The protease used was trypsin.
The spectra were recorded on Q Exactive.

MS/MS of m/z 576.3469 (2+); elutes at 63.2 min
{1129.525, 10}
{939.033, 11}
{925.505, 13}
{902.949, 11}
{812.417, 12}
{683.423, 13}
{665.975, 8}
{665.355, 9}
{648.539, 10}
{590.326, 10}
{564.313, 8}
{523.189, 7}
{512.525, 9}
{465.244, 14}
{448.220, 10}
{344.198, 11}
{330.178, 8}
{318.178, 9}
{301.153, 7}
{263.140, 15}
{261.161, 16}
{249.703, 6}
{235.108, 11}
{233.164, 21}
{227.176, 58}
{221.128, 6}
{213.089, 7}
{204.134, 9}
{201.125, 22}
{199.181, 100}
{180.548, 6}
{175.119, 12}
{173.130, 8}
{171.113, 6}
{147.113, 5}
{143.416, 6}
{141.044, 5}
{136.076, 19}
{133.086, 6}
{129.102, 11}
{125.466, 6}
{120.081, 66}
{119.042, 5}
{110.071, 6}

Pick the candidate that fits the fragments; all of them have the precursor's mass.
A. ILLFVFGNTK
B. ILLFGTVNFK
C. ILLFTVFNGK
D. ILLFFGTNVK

It's C: ILLFTVFNGK. Totals of matched b and y ions: 5 for A, 5 for B, 9 for C and 5 for D.

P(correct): 0.99
What each peak is: a2 (199.181); F immonium (120.081); b2 (227.176); int(TV) (201.125); int(LF-CO) (233.164); int(LF) (261.161); y4 (465.244); y8 (925.505); y7 (812.417); y1-H2O (129.102); y4-NH3 (448.220); y2 (204.134); y6 (665.355); y3 (318.178); y5 (564.313); int(TV-CO) (173.130); y3-NH3 (301.153); y1 (147.113)